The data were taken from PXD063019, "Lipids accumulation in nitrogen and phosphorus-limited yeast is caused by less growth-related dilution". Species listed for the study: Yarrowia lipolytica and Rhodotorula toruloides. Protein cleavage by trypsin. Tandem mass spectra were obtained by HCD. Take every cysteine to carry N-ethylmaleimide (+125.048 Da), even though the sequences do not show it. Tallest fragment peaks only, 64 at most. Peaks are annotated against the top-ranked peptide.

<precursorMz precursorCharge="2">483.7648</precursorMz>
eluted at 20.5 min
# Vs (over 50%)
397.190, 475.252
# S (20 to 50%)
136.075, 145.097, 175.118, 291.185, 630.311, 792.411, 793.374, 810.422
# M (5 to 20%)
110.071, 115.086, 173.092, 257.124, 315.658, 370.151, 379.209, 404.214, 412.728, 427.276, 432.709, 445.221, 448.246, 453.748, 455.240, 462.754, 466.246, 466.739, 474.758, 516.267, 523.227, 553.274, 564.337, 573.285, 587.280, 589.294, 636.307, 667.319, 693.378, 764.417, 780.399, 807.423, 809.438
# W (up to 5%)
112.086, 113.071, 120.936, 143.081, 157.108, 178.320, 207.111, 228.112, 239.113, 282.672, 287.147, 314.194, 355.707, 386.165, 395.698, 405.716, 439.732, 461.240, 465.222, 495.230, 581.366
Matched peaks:
175.12  y1
581.37  y4
291.19  y4^2
355.71  y5^2
412.73  y6^2
448.25  y7^2
143.08  b2
257.12  b3
386.17  b4
523.23  b5
636.31  b6
792.41  b7
157.11  y1-H2O
314.19  y2-NH3
427.28  y3-NH3
564.34  y4-NH3
282.67  y4-NH3^2
693.38  y5-NH3
807.42  y6-NH3
404.21  y6-NH3^2
439.73  y7-NH3^2
239.11  b3-H2O
115.09  a2
495.23  a5
764.42  a7
474.76  precursor-H2O^2
475.25  precursor-NH3^2
110.07  imm H
112.09  imm R-NH3
Top candidate: AANEHLRR, firm
Formula: C39H67N17O12 | Mass error: -0.5 ppm | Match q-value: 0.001 | Specificity: one end was not made by the enzyme | Residues the ladder does not order: none